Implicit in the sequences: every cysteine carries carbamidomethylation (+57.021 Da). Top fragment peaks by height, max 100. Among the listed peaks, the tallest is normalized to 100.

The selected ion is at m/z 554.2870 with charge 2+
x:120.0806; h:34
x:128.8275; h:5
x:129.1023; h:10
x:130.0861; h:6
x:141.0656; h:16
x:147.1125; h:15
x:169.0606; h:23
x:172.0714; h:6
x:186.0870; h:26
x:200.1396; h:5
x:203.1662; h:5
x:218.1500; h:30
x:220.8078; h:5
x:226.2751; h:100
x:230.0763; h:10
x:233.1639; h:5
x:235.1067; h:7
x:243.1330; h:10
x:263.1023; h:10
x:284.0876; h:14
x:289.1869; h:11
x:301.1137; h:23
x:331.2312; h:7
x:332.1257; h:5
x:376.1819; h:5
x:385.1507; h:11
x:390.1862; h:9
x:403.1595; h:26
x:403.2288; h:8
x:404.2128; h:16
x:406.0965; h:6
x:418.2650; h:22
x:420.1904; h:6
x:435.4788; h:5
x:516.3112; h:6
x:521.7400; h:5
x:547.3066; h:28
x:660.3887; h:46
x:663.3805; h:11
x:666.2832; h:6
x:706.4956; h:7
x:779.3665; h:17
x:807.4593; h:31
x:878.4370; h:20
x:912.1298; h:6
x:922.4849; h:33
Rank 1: ANDFLESLAK
Certainty: 0.99
Modified residues: none
Theoretical neutral mass: 1106.5608 Da
Precursor mass error: -1.2 ppm
Backbone bonds with an ion: 8 of 9
Protein: Coatomer subunit delta (CHLRE_02g089100v5, A8I901)
Species: Chlamydomonas reinhardtii
Measured neutral mass: 1106.559 Da
Marked peaks: 660.3887 (y6), 120.0806 (imm(F)), 922.4849 (y8), 807.4593 (y7), 218.1500 (y2), 547.3066 (y5), 186.0870 (b2), 169.0606 (b2-17), 301.1137 (b3), 418.2650 (y4), 147.1125 (y1), 284.0876 (b3-17), 129.1023 (y1-18), 243.1330 (internal LE), 230.0763 (internal ND), 263.1023 (internal DF), 235.1067 (internal DF-28), 331.2312 (y3), 130.0861 (y1-17), 200.1396 (y2-18)

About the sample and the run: Organisms in this study: Synechocystis sp. PCC 6803 and Chlamydomonas reinhardtii. Experimental condition: extract: co-immunoprecipitation eluate, in-gel trypsin digest. Digestion enzyme: trypsin. Fragmentation | HCD.